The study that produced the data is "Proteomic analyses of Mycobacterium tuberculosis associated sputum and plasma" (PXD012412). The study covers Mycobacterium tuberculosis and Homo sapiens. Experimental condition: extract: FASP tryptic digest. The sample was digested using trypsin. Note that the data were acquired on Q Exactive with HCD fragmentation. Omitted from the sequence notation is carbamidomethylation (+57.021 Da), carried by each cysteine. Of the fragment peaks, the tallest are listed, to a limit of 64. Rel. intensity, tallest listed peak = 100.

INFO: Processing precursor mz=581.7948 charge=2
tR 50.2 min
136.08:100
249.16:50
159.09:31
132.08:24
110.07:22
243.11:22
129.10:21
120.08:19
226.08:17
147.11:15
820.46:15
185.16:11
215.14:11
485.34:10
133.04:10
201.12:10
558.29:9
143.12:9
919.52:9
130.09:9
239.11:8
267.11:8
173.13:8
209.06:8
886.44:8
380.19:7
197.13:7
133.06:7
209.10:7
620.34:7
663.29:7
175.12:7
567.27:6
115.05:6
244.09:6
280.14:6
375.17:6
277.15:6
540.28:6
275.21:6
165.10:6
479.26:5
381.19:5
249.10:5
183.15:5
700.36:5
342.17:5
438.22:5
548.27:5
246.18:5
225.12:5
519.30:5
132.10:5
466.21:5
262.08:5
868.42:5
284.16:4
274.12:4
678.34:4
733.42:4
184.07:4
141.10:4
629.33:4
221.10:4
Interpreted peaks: 110.07 immonium H; 132.10 y1; 136.08 immonium Y; 159.09 immonium W; 215.14 y2-H2O; 249.16 a2; 277.15 b2; 280.14 int. AAH; 381.19 int. AAHT; 540.28 y5-H2O; 558.29 y5; 629.33 y6; 700.36 y7; 868.42 y8-H2O; 886.44 y8
Ranked matches:
#1 YLWAAHTSTL (moderate)
Observed mass: 1161.575 Da